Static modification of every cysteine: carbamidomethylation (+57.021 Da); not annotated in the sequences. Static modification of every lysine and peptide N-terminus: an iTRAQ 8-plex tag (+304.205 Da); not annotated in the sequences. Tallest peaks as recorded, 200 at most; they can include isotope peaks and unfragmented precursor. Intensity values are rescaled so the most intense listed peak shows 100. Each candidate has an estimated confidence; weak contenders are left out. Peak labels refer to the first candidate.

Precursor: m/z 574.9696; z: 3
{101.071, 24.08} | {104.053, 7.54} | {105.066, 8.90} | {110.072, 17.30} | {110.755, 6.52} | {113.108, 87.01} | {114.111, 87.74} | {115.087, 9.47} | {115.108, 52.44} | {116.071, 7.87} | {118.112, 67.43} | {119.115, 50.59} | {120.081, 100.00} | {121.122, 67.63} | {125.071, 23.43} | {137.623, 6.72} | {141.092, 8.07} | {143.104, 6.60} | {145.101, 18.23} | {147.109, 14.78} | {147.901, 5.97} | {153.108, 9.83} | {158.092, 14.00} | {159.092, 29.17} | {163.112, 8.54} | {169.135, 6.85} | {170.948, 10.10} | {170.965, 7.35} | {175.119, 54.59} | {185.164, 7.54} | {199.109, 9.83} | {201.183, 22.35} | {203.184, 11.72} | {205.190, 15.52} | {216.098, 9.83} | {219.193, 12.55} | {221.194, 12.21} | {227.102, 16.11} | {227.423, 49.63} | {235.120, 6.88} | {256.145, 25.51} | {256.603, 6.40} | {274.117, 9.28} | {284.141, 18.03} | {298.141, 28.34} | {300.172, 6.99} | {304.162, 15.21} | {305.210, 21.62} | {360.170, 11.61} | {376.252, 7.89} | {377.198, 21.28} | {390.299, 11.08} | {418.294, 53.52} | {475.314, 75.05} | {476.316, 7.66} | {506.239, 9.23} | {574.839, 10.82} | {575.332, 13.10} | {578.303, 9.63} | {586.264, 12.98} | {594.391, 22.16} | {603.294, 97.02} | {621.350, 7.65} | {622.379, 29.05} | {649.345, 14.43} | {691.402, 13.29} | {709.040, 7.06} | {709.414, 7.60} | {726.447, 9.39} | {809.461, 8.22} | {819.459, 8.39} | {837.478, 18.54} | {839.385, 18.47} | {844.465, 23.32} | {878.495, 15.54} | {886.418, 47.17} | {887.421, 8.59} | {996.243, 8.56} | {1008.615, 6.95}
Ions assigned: immonium Q at 101.071, immonium M at 104.053, reporter ion at 113.108, reporter ion at 114.111, reporter ion at 115.108, reporter ion at 118.112, reporter ion at 119.115, reporter ion at 121.122, y1-NH3 at 158.092, immonium W at 159.092, y1 at 175.119, internal SQ at 216.098, internal PE at 227.102, internal PW-CO at 256.145, internal PW at 284.141, internal PEA at 298.141, intact tag at 305.210, y3-NH3 at 360.170, y3 at 377.198, a1 at 390.299, b1 at 418.294, b2 at 475.314, b2 isotope at 476.316, y4 at 506.239, y5-NH3 at 586.264, a3 at 594.391, y5 at 603.294, b3 at 622.379, b4-H2O at 691.402, b4 at 709.414, b5-H2O at 819.459, b5 at 837.478, y7 at 886.418, y7 isotope at 887.421
Ranking: {"LGFSQPWPEAMR": 0.99}
Explained intensity: 64%
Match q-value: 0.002
Neutral mass: 1721.887 Da

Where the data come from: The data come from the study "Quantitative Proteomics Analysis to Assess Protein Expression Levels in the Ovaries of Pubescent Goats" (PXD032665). The sample was taken from Capra hircus. The sample: strain: Anhui white goat; material: ovary; itraq mix: prepubertal and pubertal ovaries. Digest: trypsin. Instrument: Q Exactive HF.